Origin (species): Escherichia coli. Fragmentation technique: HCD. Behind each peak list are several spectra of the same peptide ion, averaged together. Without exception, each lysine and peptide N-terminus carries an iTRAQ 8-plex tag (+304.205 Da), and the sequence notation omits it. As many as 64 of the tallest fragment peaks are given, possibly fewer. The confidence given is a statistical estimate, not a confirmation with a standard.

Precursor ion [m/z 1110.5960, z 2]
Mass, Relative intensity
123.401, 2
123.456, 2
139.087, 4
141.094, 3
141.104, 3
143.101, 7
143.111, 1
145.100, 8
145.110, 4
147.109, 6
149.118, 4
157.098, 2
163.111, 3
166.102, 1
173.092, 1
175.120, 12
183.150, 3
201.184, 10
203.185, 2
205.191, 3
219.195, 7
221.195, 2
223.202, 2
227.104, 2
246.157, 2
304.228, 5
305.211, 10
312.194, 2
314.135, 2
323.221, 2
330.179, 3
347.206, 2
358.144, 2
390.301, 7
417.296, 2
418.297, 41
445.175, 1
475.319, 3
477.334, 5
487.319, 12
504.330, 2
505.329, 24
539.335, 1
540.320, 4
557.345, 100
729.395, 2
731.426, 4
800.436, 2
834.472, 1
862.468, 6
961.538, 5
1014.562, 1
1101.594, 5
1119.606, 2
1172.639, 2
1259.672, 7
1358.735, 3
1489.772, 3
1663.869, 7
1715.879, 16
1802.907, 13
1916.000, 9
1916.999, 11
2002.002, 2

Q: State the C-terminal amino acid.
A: R (arginine).

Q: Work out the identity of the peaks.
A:
175.120 y1 +R
246.157 y2 +A
347.206 y3 +T
557.345 y5 +PI
729.395 y7 +GD
800.436 y8 +A
1014.562 y10 +TL
1101.594 y11 +S
1172.639 y12 +A
1259.672 y13 +S
1358.735 y14 +V
1489.772 y15 +M
1715.879 y17 +PE
1802.907 y18 +S
418.297 b1 +L
505.329 b2 +S
731.426 b4 +PE
862.468 b5 +M
961.538 b6 +V
1119.606 b8 +SA
1663.869 b14
330.179 y3-NH3
539.335 y5-H2O
540.320 y5-NH3
487.319 b2-H2O
390.301 a1
477.334 a2
834.472 a5
145.100 int TA-CO
173.092 int TA
227.104 int PE
312.194 int PIT
314.135 int SPE
358.144 int PEM
445.175 int SPEM
305.211 intact tag

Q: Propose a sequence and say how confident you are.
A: LSPEMVSASTLAGDPITAR
Confidence in the match: 99%

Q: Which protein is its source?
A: Phosphoglucomutase (pgm, P36938), residues 463 to 481.

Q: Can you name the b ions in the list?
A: b1, b2, b4, b5, b6, b8 and b14.

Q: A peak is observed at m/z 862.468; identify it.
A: Ion: b5. m/z: 862.468. Corresponds to the first 5 residues (LSPEM), charge 1+.

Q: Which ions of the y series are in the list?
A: y1, y2, y3, y5, y7, y8, y10, y11, y12, y13, y14, y15, y17 and y18.